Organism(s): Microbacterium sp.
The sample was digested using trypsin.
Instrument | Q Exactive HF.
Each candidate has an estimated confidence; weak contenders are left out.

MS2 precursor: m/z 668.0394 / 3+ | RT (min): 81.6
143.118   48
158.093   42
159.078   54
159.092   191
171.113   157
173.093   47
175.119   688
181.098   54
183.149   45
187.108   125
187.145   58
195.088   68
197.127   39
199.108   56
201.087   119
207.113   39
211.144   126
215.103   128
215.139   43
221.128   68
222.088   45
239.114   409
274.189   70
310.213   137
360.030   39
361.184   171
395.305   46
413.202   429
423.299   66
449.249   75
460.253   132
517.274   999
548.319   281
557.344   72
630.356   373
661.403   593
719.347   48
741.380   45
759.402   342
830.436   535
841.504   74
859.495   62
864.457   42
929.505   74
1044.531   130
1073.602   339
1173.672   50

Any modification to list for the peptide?
Negative.

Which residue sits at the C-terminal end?
R (arginine).

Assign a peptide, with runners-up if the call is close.
1. THPIVLPTVDVAELGVADR, 99%

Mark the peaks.
143.118 is internal VA-CO; 158.093 is y1-NH3; 171.113 is internal VA; 173.093 is internal AE-CO; 175.119 is y1; 181.098 is y3 2+; 183.149 is internal PI-CO; 187.108 is internal VD-CO; 199.108 is internal PT; 201.087 is internal AE; 211.144 is internal PI; 215.103 is internal VD; 239.114 is b2; 310.213 is internal PIV; 361.184 is y3; 413.202 is internal PTVD; 423.299 is internal PIVL; 449.249 is b4; 460.253 is y4; 517.274 is y5; 548.319 is b5; 630.356 is y6; 661.403 is b6; 741.380 is y7-H2O; 759.402 is y7; 830.436 is y8; 841.504 is b8-H2O; 859.495 is b8; 929.505 is y9; 1044.531 is y10; 1073.602 is b10

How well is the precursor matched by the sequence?
We calculate m/z 668.0371, so the error is +3.4 ppm.